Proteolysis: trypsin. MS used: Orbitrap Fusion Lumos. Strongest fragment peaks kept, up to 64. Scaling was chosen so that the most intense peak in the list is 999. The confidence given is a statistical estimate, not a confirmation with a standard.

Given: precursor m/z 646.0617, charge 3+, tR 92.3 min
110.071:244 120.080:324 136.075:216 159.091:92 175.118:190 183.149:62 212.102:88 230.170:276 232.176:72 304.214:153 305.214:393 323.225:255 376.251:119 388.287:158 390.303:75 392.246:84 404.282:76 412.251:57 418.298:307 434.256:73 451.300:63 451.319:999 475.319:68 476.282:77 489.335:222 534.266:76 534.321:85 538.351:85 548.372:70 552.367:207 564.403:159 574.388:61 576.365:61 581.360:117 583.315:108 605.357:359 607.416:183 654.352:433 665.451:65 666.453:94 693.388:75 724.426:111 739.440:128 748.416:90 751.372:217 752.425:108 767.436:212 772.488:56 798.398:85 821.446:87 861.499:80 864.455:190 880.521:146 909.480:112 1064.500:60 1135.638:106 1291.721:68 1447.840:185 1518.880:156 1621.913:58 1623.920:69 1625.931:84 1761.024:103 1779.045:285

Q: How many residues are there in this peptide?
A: Length: 12 residues.

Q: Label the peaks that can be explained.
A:
y1+: 175.118
y2+: 607.416
y2++: 304.214
y4++: 412.251
y10+: 1447.840
y10++: 724.426
y11+: 1518.880
b1+: 418.298
b2+: 489.335
b5+: 772.488
a1+: 390.303
whole tag: 305.214

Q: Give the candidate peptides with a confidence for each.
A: {"(+304.21)-LAPVSLLDTDK(+304.21)R": "99%"}

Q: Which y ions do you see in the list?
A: y1, y2, y4, y10 and y11.

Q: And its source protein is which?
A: Protein AATF (Aatf, Q9JKX4), residues 58 to 69.

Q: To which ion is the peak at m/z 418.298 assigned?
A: m/z 418.298 corresponds to b1+, i.e. the first residue (L), charge 1+.